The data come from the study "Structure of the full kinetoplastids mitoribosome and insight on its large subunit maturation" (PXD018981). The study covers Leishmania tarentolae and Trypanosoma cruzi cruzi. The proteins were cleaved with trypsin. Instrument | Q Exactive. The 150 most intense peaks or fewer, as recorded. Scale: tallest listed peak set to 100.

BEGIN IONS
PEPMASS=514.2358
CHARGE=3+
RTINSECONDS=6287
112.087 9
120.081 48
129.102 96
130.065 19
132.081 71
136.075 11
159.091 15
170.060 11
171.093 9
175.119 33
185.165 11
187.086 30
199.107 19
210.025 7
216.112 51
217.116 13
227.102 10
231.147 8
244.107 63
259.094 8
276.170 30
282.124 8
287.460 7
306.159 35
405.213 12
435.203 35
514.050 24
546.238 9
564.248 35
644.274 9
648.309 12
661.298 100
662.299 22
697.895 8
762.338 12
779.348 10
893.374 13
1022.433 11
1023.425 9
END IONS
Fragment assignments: 175.119 y1, 306.159 y2, 435.203 y3, 564.248 y4, 661.298 y5, 762.338 y6, 893.374 y7, 1022.433 y8, 244.107 b2, 648.309 b5, 779.348 b6, 546.238 y4-H2O, 644.274 y5-NH3, 216.112 a2, 199.107 TP internal, 227.102 PE internal, 259.094 EE internal, 276.170 FK internal, 405.213 FKE internal, 112.087 imm(R-NH3), 120.081 imm(F), 159.091 imm(W), 217.116 a2 iso1, 662.299 y5 iso1
Best hit: GWFKEMTPEEMR - 0.99
Modified residues: none | Elemental formula: C68H101N17O20S2 | Explained intensity: 65% | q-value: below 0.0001 | Protein: Ribosomal protein L11, putative (LtaPh_2722900, A0A640KJI4) | Protein positions: 296-307 | Protein's organism: Leishmania tarentolae | Observed mass: 1539.686 Da